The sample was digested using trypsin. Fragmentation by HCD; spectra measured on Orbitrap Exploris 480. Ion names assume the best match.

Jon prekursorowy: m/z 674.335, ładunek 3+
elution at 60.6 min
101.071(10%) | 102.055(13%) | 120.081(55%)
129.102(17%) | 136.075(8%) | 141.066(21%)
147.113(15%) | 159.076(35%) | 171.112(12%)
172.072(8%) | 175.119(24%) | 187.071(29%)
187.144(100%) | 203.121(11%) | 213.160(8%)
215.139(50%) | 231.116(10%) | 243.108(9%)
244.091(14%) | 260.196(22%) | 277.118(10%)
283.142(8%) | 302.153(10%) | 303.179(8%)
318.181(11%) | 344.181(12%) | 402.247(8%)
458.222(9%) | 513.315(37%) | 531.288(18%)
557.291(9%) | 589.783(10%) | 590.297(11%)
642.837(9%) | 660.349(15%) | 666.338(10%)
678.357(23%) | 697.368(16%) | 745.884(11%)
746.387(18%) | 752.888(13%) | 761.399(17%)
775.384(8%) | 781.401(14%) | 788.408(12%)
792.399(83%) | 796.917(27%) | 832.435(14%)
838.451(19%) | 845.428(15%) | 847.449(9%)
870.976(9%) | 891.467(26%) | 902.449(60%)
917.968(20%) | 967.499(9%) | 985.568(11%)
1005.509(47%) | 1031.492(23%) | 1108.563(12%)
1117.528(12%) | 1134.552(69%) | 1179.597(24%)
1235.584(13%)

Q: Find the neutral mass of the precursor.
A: Taking the proton mass 1.00728 off the m/z and then multiplying by 3 gives 2019.983 Da.

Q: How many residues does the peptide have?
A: Its length is 19 residues.

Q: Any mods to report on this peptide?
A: None to report.

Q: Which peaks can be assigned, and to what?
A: {"101.071": "Q immonium", "102.055": "E immonium", "120.081": "F immonium", "129.102": "y1-H2O", "147.113": "y1", "159.076": "a2", "187.071": "b2", "243.108": "internal GNA", "244.091": "b3", "260.196": "y2", "590.297": "y10²⁺", "697.368": "y12²⁺", "752.888": "y13-NH3²⁺", "761.399": "y13²⁺", "788.408": "y14-NH3²⁺", "796.917": "y14²⁺", "832.435": "y15²⁺", "847.449": "y7", "917.968": "y17²⁺", "1108.563": "y9", "1179.597": "y10"}

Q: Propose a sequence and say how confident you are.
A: GEGNAAQTIANFTNKEDLK
Chance of being right: 99%
Apparently also in the isolation window: IGFEGGQM[Oxidation]PIQR, charge 2, m/z 674.84; its peaks: b2 171.112, y1 175.119, y2 303.179, b3 318.181, y4 513.315, y5 660.349, y7 845.428, y8 902.449, y9 1031.492, y11 1235.584